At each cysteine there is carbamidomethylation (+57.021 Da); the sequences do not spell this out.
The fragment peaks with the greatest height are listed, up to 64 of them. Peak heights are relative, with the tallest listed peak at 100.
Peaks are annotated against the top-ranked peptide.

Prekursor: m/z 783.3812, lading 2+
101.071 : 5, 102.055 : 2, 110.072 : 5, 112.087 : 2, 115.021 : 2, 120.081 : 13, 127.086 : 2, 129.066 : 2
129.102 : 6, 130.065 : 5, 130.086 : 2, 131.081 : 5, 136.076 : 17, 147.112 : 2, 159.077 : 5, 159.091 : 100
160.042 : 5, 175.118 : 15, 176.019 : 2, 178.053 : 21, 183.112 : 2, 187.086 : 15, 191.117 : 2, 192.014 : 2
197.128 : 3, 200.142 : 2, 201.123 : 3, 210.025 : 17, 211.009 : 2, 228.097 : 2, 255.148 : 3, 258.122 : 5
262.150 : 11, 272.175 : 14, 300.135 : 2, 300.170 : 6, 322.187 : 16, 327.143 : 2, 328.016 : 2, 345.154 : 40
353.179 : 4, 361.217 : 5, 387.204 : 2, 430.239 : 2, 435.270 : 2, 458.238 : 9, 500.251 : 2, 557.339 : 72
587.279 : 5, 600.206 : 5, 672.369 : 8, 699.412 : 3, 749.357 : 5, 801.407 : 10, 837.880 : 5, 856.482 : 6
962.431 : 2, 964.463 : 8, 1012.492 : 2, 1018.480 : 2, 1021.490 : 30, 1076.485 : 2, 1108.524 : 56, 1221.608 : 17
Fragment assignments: 175.118 y1, 262.150 y2, 361.217 y3, 557.339 y5, 672.369 y6, 801.407 y7, 964.463 y8, 1021.490 y9, 1108.524 y10, 1221.608 y11, 159.077 b2, 345.154 b3, 458.238 b4, 327.143 b3-H2O, 131.081 a2, 183.112 LS-H2O internal, 197.128 PV internal, 201.123 LS internal, 258.122 AW internal, 272.175 WL-CO internal, 300.170 WL internal, 387.204 WLS internal, 102.055 immonium E, 112.087 immonium R-NH3, 136.076 immonium Y, 159.091 immonium W
Call: SAWLSGYEDPVVSR, probability 99%
Mods: none
Chemical formula: C70H104N18O23
Mass error: -2.8 ppm
Explained intensity: 71%
Cleavages seen: 11 of 13
From protein: Prolyl 4-hydroxylase subunit alpha-1 (P4ha1, Q60715)
Observed mass: 1564.748 Da

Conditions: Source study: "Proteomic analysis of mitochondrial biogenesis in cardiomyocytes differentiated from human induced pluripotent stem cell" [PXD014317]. Species in the dataset: Homo sapiens and Mus musculus. Experimental condition: material: heart; time: neonatal (postnatal day 1); extract: mitochondria-enriched protein extract. Cleavage enzyme: trypsin. MS instrument: Q Exactive.